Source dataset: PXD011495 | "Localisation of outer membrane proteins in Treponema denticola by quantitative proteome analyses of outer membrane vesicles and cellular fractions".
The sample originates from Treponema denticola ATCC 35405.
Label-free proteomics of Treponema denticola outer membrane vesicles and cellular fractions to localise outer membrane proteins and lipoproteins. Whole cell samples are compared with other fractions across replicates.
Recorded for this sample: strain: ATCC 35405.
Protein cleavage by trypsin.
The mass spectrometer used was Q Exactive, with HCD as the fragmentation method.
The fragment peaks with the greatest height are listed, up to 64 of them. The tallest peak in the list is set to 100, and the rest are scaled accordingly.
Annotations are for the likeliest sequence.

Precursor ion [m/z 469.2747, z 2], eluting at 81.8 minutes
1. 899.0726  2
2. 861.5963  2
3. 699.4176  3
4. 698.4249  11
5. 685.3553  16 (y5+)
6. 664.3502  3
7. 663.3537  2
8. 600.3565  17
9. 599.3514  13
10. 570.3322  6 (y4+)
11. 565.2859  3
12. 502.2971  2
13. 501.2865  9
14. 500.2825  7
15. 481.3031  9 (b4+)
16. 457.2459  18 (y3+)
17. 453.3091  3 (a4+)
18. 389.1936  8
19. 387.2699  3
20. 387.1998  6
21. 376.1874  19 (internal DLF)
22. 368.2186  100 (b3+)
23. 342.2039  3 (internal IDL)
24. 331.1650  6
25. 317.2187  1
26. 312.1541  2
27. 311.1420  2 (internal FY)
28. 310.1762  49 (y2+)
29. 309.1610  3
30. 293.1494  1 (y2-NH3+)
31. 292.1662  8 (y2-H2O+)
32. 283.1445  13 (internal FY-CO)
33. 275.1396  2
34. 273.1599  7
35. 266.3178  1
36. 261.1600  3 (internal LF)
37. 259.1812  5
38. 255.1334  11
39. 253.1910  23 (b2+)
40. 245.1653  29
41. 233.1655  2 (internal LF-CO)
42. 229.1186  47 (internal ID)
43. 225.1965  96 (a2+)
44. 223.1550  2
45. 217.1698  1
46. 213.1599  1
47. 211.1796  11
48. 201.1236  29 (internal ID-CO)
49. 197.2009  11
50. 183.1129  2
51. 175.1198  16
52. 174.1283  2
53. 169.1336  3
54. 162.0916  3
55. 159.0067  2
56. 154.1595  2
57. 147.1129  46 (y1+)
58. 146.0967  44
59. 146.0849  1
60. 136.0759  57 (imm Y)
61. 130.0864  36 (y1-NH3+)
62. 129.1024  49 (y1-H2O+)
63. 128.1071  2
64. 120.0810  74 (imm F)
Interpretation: [Delta:H(2)C(2)]-IIDLFYK [very likely, 90%]
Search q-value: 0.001
From protein: DNA-directed RNA polymerase subunit beta (rpoB, Q73JJ7)
Protein's organism: Treponema denticola